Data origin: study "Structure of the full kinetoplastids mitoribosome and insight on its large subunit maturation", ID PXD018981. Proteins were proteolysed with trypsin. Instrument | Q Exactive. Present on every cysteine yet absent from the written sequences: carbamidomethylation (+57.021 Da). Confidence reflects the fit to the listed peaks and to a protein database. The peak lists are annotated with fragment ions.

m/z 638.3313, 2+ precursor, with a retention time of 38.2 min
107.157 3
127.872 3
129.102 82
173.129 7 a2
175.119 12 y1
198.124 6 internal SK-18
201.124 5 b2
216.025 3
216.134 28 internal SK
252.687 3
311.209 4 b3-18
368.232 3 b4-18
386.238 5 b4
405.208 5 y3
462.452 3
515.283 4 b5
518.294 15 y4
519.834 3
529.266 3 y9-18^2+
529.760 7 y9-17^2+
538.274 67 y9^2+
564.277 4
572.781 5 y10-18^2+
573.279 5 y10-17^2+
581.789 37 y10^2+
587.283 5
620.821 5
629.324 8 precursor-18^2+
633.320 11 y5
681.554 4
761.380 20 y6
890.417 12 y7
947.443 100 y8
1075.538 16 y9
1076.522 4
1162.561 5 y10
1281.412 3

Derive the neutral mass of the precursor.
The neutral mass is 1274.648 Da, from (m/z − 1.00728) × 2.

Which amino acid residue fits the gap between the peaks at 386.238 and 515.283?
The two peaks differ by 129.045; this matches glutamate (E), residue mass 129.043.

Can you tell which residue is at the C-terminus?
Arginine, R.

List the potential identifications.
LSKGEQDLTER [0.99]

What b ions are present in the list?
b2, b4 and b5.

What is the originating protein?
Uncharacterized protein (C3747_136g108, A0A2V2W9E3, Trypanosoma cruzi), residues 450 to 460; number of other genes with the same peptide: 3.

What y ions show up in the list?
y1, y3, y4, y5, y6, y7, y8, y9 and y10.

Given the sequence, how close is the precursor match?
Taking 638.3306 as the calculated m/z, the error equals +1.1 ppm.